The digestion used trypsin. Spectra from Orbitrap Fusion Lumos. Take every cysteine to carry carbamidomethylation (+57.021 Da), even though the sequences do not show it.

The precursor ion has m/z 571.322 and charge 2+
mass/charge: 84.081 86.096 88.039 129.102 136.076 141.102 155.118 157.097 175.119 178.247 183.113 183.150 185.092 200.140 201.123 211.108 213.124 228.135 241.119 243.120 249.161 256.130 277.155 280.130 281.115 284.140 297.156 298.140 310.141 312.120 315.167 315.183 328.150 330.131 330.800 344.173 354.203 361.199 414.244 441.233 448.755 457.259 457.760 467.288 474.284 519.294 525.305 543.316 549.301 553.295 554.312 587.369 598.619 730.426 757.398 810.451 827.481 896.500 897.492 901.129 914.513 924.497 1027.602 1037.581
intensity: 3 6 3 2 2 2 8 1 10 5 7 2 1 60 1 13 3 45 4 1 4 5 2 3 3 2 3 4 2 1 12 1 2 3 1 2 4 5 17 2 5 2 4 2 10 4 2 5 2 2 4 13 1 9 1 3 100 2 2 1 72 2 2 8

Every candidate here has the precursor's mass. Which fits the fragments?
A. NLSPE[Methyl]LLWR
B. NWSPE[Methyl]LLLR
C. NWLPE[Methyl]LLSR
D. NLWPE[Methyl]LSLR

Candidate A, NLSPE[Methyl]LLWR.

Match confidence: highly likely, 90%
What each peak is: 827.481 = y(6)+; 914.513 = y(7)+; 200.140 = a(2)+; 228.135 = b(2)+; 414.244 = y(6)++; 587.369 = y(4)+; 211.108 = b(2)-NH3+; 315.167 = b(3)+; 175.119 = y(1)+; 474.284 = y(3)+; 730.426 = y(5)+; 183.113 = LS-H2O internal; 86.096 = imm L/I; 361.199 = y(2)+; 448.755 = y(7)-H2O++; 354.203 = PE[Methyl]L internal; 241.119 = PE[Methyl] internal; 457.760 = y(7)++; 298.140 = b(3)-NH3+; 213.124 = PE[Methyl]-CO internal; 297.156 = b(3)-H2O+; 810.451 = y(6)-NH3+; 328.150 = SPE[Methyl] internal; 441.233 = LSPE[Methyl] internal; 344.173 = y(2)-NH3+; 467.288 = PE[Methyl]LL internal; 897.492 = y(7)-NH3+; 457.259 = y(3)-NH3+; 896.500 = y(7)-H2O+; 1027.602 = y(8)+; 310.141 = SPE[Methyl]-H2O internal; 157.097 = SP-CO internal; 201.123 = LS internal; 185.092 = SP internal